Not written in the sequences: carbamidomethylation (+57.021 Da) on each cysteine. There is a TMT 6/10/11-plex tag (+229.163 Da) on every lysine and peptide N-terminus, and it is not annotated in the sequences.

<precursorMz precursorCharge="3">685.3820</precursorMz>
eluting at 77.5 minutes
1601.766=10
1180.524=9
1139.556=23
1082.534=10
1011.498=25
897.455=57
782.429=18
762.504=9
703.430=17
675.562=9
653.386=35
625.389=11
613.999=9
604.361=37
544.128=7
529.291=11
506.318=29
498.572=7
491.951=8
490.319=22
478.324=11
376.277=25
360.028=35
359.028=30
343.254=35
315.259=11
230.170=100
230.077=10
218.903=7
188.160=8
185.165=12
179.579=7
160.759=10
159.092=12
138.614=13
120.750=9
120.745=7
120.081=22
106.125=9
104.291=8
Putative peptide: LYFEDNAGVIVNNK
ID confidence: 0.99
Runners-up: none
Modified residues: only the fixed ones | Error: -0.4 ppm | Intensity explained: 67% | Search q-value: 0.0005 | Protein: Large ribosomal subunit protein uL14 (RPL23, P62829) | Position in protein: 96-109 | Protein's organism: Homo sapiens
Fragment matches:
intact tag: 230.170
b5: 897.455
y3: 604.361
b1: 343.254
b3: 653.386
b2: 506.318
y1: 376.277
b6: 1011.498
b8: 1139.556
immonium F: 120.081
y2: 490.319
b4: 782.429
y4: 703.430
a2: 478.324
a3: 625.389
a1: 315.259
internal-DN: 230.077
b7: 1082.534

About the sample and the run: Species sampled: Homo sapiens. The sample: strain: HEK293; material: cell lysate; treatment: anti-myc co-immunoprecipitation (PMP22 bait); extract: anti-myc immunoprecipitate; method: TMT 6-plex, MudPIT LC-MS/MS. Cleavage enzyme: trypsin. Acquired with HCD fragmentation.